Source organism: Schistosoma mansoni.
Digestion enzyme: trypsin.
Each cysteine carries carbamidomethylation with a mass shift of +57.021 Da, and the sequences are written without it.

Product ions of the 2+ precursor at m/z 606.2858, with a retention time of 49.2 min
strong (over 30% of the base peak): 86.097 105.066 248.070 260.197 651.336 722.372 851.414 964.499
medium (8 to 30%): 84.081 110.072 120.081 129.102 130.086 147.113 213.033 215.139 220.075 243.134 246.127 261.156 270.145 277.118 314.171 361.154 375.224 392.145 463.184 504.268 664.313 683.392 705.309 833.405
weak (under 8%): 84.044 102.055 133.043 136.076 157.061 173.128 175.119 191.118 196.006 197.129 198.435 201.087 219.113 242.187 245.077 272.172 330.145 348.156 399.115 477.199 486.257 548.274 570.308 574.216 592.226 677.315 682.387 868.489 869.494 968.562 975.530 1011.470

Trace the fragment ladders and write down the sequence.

The precursor has m/z 606.2858 and charge 2+, which gives a neutral mass of 1210.557 Da.

y series, read from the C-terminus, beginning at water plus a proton (19.018):
y1 147.113: +128.095 = K
y2 260.197: +113.084 = L/I
y3 375.224: +115.027 = D
y4 504.268: +129.044 = E
y5 651.336: +147.068 = F
y6 722.372: +71.036 = A
y7 851.414: +129.042 = E
y8 964.499: +113.085 = L/I
From the final y ion to the whole peptide (MH+): 247.07 = a mass that would fit C(+57.02) + S

Stepping through the b ions from the N-terminus, beginning from a proton (1.007):
b2 248.070: +247.063 = a mass that would fit C(+57.02) + S
b3 361.154: +113.084 = L/I

Result: <247.063>LEAFEDLK, incomplete where a mass is shown. Any L could be I.

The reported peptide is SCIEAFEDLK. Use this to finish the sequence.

SC(cam) accounts for the 247.063 gap (calc. 247.063).
Its calculated mass is 1210.554 Da, and the precursor gives 1210.557.

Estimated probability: 0.99
Peak assignments: 86.10 = immonium L/I, 248.07 = b2, 851.41 = y7, 964.50 = y8, 722.37 = y6, 260.20 = y2, 651.34 = y5, 392.15 = internal-FED, 120.08 = immonium F, 833.41 = y7-H2O, 129.10 = y1-H2O, 147.11 = y1, 375.22 = y3, 220.08 = a2, 243.13 = internal-IE, 215.14 = internal-IE-CO, 504.27 = y4, 84.08 = immonium K-NH3, 130.09 = y1-NH3, 361.15 = b3, 277.12 = internal-FE, 463.18 = internal-AFED, 314.17 = internal-IEA, 219.11 = internal-AF, 245.08 = internal-ED, 191.12 = internal-AF-CO, 84.04 = immonium E-H2O, 102.06 = immonium E, 348.16 = internal-EAF, 486.26 = y4-H2O, 242.19 = y2-H2O, 330.15 = internal-EAF-H2O, 201.09 = internal-EA, 133.04 = immonium C(cam), 477.20 = internal-EAFE